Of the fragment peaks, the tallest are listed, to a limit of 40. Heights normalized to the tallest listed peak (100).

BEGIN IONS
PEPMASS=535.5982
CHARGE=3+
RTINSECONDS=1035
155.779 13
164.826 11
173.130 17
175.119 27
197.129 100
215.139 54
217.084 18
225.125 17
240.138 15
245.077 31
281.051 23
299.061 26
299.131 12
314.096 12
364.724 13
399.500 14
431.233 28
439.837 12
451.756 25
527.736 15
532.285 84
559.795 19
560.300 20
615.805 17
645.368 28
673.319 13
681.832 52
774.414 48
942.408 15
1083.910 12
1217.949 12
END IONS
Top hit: EIDESEKEITQQR - almost certain
Modified residues: none | Precursor error: +2.4 ppm | Explained intensity: 62% | Order not shown by the fragments: E1-I2, D3-E4, S5-E6
Peak identities:
175.119	y1 +R
431.233	y3 +QQ
532.285	y4 +T
645.368	y5 +I
774.414	y6 +E
451.756	y7^2 +K
559.795	y9^2 +SE
681.832	y11^2 +DE
615.805	y10-NH3^2
673.319	y11-NH3^2
225.125	b2-H2O
942.408	b8-H2O
215.139	a2
217.084	int. ES
245.077	int. DE
560.300	y9^2 M+1

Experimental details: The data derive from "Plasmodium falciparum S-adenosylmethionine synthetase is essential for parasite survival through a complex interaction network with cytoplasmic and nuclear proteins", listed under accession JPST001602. The study characterises S-adenosylmethionine synthetase (PfSAMS) of Plasmodium falciparum with a conditional knockdown and proximity-dependent biotin identification (BioID). Parasite lines expressing PfSAMS fused to GFP-BirA were biotin-labelled, and biotinylated proteins from schizonts or gametocytes were enriched on streptavidin and compared with controls to define the PfSAMS interaction network. The peptides result from digestion with trypsin. The experiment used HCD for fragmentation.